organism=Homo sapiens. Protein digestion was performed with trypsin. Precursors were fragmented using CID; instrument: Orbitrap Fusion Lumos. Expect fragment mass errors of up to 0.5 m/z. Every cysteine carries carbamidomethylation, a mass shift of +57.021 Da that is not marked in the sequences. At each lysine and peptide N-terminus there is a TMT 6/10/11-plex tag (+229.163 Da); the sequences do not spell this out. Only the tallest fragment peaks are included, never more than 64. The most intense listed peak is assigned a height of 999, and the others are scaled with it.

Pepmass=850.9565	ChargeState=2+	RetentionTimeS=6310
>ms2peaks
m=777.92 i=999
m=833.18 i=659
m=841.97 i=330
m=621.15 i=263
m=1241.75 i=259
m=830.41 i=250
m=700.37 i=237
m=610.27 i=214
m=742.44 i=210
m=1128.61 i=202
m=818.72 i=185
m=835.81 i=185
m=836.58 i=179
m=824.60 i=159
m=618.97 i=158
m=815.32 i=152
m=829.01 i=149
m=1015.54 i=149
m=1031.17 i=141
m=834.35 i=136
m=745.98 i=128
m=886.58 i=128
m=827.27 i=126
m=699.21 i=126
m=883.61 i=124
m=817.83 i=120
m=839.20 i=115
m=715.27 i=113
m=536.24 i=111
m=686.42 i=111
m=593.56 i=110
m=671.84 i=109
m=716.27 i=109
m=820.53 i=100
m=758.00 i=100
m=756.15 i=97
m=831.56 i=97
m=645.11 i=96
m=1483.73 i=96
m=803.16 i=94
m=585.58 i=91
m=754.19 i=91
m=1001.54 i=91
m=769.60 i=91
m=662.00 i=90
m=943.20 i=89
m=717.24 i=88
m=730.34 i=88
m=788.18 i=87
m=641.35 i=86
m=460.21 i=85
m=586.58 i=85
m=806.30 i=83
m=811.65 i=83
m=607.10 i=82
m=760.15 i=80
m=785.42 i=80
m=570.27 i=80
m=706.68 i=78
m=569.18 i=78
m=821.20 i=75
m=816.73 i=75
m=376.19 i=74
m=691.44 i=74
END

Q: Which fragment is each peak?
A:
| m/z | ion |
|---|---|
| 460.21 | y_4 |
| 569.18 | b_3-18 |
| 570.27 | b_3-17 |
| 686.42 | y_6 |
| 700.37 | b_4 |
| 815.32 | y_7 |
| 841.97 | parent-18^2+ |
| 886.58 | b_5 |
| 1001.54 | y_8 |
| 1015.54 | b_6 |
| 1128.61 | b_7 |
| 1241.75 | b_8 |
| 1483.73 | b_10 |

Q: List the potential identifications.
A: EDLIWELLNQAQ
Confidence: very high

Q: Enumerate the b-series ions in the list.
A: b4, b5, b6, b7, b8 and b10.

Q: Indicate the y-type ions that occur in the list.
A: y4, y6, y7 and y8.

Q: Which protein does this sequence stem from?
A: Serotransferrin (TF, P02787), residues 279 to 290.

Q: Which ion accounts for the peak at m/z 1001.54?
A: The m/z 1001.54 peak is y_8, meaning the last 8 residues (WELLNQAQ), charge 1+.